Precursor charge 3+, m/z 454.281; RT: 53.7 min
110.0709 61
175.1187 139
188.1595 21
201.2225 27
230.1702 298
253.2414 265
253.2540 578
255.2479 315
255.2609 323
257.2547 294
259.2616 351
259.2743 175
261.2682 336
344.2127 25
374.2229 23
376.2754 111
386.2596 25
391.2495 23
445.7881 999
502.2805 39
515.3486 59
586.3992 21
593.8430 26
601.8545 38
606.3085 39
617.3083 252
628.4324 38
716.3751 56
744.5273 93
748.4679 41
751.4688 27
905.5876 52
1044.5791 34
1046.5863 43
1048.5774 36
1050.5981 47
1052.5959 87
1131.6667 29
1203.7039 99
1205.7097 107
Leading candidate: [TMT6plex]-GSQDVIK[TMT6plex]R
Confidence in the match: high
Competing matches: none found
Calculated monoisotopic mass: 1359.8240 Da; Matched intensity: 18%; Backbone bonds with an ion: 5 of 7; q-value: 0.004; From protein: Coatomer subunit gamma (MGAL_10B001934, A0A8B6BSR2); Measured neutral mass: 1359.821 Da
Peaks accounted for: 175.1187 = y1; 230.1702 = cleaved tag; 374.2229 = b2; 502.2805 = b3; 515.3486 = y2-NH3; 617.3083 = b4; 628.4324 = y3-NH3; 716.3751 = b5; 744.5273 = y4

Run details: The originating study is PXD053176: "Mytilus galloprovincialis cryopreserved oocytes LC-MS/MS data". Sample source (organism): Mytilus galloprovincialis. The sample: material: oocytes; multiplexed conditions: seawater control, DMSO 1.5 M, ethylene glycol 1.5 M, each cryoprotectant with flash freezing or monitored slow freezing; fraction: 4. The peptides result from digestion with trypsin. Mass spectrometer: LTQ Orbitrap Elite.